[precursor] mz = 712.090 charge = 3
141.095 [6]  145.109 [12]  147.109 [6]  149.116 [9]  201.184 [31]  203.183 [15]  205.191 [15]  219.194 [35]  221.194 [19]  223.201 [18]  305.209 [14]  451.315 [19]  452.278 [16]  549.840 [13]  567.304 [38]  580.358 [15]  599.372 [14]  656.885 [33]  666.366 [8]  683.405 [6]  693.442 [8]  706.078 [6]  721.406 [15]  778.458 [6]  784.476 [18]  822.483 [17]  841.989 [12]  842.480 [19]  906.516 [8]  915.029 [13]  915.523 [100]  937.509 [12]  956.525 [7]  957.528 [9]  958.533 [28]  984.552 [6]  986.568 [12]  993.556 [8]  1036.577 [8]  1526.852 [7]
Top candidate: [+304.2054]-FDVK[+304.2054]VDEIEK[+304.2054] [99%]
Modifications: an iTRAQ 8-plex tag on the N-terminus, an iTRAQ 8-plex tag on K4 and an iTRAQ 8-plex tag on K10; Calculated mass: 2133.2449 Da; Share of listed intensity explained: 40%; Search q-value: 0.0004; Protein match: 40S ribosomal protein S15a (PHATRDRAFT_23691, B7GCP9); Observed mass: 2133.248 Da
Ions assigned:
  567.304 b2
  656.885 b6++
  451.315 y1
  784.476 y8++
  822.483 y4
  452.278 b1
  580.358 y2
  721.406 b7++
  305.209 cleaved tag
  599.372 b5++
  549.840 b4++
  841.989 y9++
  937.509 y5
  693.442 y3
  1036.577 y6
  666.366 b3
  706.078 p-H2O+++

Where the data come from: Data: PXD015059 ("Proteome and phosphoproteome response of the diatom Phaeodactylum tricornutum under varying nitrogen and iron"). Sample origin: Phaeodactylum tricornutum. Experimental condition: material: cells. Proteolysis: trypsin. MS/MS acquired on LTQ Orbitrap Velos.